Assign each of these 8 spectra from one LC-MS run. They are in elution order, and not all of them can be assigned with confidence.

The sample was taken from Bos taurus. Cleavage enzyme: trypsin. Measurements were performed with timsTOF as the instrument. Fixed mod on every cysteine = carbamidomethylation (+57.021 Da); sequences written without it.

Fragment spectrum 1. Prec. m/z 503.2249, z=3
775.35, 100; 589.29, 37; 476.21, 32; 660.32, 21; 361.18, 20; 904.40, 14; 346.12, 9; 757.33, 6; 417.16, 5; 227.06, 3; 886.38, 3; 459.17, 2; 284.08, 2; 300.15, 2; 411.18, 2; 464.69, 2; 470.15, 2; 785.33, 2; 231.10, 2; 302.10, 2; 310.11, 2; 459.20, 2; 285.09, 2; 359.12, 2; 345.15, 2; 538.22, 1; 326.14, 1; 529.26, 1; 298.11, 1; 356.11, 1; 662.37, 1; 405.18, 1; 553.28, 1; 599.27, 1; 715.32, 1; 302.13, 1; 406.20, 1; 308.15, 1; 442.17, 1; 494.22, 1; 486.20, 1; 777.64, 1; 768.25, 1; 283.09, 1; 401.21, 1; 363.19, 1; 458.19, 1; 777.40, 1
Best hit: unknown

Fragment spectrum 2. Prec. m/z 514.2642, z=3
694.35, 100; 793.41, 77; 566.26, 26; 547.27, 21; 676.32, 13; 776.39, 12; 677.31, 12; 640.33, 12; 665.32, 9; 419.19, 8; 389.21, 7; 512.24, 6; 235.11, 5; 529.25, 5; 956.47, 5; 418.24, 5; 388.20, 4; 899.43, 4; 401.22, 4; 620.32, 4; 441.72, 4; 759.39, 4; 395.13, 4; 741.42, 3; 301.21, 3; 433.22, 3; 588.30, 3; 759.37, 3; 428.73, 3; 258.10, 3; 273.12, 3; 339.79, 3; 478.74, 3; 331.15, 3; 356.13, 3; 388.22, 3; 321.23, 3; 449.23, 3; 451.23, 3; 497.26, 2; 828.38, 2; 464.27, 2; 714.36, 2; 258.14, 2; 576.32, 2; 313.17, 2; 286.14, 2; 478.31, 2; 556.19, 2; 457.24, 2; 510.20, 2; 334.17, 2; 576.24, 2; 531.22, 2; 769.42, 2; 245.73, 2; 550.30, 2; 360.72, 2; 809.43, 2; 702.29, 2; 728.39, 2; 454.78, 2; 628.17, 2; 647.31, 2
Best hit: no confident match

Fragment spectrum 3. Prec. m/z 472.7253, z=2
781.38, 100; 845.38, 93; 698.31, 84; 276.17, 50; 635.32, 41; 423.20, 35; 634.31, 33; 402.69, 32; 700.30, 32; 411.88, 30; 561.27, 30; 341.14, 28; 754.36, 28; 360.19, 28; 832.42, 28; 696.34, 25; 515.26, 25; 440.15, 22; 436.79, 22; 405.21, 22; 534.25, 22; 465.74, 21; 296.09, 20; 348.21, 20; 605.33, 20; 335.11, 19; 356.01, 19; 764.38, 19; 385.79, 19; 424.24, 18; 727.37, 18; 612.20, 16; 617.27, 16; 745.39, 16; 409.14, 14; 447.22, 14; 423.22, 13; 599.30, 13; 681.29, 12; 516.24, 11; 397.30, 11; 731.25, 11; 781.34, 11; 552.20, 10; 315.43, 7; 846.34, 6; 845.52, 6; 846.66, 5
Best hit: VFSASYDR
ID confidence: 30%
Runners-up: anything else - 70%
Identified fragments: {"y6-NH3++": 341.14, "b4": 405.21, "y7++": 423.20, "y6-NH3": 681.29, "y6": 698.31, "y7": 845.38}

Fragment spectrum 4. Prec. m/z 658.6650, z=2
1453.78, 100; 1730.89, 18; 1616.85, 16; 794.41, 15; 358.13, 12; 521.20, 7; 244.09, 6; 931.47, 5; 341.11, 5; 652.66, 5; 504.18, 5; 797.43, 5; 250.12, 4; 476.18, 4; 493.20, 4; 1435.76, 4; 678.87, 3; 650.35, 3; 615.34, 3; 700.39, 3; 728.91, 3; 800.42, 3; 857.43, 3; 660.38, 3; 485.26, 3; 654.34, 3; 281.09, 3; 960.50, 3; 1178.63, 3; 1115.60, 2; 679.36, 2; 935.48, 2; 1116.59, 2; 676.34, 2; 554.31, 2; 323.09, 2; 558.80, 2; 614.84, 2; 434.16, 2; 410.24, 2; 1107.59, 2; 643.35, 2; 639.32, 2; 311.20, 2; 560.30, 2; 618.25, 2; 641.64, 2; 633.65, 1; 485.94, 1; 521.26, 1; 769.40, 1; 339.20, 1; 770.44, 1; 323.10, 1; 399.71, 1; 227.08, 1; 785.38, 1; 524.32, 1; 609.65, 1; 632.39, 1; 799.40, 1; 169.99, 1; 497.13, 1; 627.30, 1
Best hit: not identified

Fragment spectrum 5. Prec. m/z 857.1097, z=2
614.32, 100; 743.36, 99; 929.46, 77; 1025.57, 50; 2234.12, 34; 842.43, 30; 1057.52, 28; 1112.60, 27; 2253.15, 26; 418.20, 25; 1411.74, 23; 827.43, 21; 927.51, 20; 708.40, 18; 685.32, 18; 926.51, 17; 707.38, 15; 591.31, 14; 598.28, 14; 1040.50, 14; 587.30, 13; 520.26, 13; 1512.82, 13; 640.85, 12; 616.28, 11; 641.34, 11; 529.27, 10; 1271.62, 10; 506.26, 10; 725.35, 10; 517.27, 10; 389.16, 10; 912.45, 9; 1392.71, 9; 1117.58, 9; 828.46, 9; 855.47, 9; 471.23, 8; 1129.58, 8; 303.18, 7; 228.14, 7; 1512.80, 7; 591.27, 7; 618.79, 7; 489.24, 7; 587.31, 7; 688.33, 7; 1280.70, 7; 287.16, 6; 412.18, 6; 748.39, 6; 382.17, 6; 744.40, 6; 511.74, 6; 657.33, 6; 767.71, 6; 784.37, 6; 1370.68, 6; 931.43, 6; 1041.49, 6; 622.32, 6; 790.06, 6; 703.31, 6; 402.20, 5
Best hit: no confident match

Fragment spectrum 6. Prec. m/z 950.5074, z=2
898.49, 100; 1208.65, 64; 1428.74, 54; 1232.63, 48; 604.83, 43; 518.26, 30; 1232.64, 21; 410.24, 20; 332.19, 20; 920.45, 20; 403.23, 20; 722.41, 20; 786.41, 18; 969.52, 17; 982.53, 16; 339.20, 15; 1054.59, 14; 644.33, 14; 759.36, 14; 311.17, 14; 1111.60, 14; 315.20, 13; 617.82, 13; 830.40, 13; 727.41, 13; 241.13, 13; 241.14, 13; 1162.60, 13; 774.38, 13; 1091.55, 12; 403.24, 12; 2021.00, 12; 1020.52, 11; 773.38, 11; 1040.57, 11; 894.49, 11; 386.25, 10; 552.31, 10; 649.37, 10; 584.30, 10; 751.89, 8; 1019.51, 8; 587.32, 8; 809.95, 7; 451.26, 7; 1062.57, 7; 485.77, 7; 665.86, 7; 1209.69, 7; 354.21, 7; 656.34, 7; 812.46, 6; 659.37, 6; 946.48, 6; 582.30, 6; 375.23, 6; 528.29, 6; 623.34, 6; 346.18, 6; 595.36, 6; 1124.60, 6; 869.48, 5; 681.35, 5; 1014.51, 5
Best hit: none found

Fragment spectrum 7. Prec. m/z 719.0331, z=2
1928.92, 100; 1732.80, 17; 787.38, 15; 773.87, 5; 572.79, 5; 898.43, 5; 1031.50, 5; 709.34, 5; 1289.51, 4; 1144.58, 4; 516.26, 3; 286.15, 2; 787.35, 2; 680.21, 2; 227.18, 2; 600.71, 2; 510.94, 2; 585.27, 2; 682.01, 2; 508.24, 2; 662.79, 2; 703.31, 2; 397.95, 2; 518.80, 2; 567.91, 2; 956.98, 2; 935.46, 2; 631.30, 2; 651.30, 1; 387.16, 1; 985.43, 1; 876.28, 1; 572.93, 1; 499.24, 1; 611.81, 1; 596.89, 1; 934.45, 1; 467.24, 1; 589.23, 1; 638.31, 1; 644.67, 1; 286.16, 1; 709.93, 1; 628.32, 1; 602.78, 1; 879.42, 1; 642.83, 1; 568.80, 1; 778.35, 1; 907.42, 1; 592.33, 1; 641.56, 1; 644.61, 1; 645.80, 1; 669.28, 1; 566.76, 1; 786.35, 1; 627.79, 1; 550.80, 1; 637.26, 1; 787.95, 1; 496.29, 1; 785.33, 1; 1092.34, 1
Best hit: unassigned
Seems to contain ions of: LIPVWEASDLPFPSHYQR (3+, m/z 719.03): b2 227.18, y6 787.38, y7 934.45, y8 1031.50, y9 1144.58, y14 1732.80, y16 1928.92

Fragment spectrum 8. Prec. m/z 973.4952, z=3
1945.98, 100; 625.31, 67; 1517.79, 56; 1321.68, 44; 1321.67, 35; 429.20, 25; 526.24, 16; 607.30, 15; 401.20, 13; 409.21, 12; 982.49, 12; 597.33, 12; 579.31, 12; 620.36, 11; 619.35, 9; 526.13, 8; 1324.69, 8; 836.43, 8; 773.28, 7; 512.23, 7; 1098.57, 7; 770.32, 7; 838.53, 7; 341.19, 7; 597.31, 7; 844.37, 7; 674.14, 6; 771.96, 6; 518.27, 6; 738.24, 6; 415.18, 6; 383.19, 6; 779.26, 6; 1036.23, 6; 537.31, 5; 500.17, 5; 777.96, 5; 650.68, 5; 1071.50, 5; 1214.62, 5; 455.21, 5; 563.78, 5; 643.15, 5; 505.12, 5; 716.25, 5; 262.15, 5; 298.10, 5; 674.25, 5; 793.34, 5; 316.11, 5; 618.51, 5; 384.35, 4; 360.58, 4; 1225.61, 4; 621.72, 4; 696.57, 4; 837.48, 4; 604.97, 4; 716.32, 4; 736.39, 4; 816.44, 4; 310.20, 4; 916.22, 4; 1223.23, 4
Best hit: no peptide assigned